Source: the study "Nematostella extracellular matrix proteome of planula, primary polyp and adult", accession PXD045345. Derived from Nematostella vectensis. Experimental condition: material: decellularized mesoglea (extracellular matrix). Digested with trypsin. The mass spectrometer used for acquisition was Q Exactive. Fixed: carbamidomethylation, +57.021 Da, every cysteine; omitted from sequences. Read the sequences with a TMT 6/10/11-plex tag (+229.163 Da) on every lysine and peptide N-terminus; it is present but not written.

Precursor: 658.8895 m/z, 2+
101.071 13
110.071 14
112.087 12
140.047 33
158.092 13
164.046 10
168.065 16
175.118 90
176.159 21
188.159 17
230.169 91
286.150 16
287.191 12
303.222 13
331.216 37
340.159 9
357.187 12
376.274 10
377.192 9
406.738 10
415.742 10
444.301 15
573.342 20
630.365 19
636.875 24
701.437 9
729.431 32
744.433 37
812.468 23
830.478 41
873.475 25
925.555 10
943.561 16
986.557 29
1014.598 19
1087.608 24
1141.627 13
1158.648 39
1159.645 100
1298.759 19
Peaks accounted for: 175.12 (y1 +R); 744.43 (y7); 873.48 (y8 +E); 986.56 (y9 +I); 331.22 (b1 +T); 444.30 (b2 +I); 573.34 (b3 +E); 630.37 (b4 +G); 729.43 (b5 +V); 830.48 (b6 +T); 943.56 (b7 +L); 1014.60 (b8 +A); 158.09 (y1-NH3); 286.15 (y2-NH3); 357.19 (y3-NH3); 812.47 (b6-H2O); 925.56 (b7-H2O); 303.22 (a1); 701.44 (a5); 101.07 (imm(Q)); 112.09 (imm(R-NH3)); 230.17 (whole tag)
Leading candidate: TIEGVTLAQR
Match confidence: near certain
Modified residues: only the fixed ones
Share of listed intensity explained: 60%
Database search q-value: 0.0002
Species: Nematostella vectensis
Order taken from the database: none